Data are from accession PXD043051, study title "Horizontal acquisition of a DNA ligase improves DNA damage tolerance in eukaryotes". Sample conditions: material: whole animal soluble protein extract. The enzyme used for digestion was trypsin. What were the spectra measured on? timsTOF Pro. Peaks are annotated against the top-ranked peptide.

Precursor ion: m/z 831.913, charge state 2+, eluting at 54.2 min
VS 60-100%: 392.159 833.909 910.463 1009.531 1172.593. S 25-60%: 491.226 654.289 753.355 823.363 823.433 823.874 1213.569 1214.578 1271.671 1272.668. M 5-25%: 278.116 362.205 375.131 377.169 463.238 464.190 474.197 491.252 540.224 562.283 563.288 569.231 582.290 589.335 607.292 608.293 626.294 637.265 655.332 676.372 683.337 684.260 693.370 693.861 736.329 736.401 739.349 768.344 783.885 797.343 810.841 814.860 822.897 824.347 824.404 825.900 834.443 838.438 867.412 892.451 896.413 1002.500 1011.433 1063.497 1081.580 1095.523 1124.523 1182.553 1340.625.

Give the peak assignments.
internal NY (278.116), y3 (362.205), b3-NH3 (375.131), b3 (392.159), b4-NH3 (474.197), b4 (491.226), y5 (589.335), a5 (626.294), b5-NH3 (637.265), b5 (654.289), b6-NH3 (736.329), y6 (736.401), b6 (753.355), precursor-H2O++ (822.897), b7-NH3 (823.363), y7 (823.433), y8-H2O (892.451), y8 (910.463), y9 (1009.531), y10 (1172.593), y11 (1271.671), y11 isotope (1272.668)

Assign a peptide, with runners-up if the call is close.
NNYVYVSSFNISQK 99%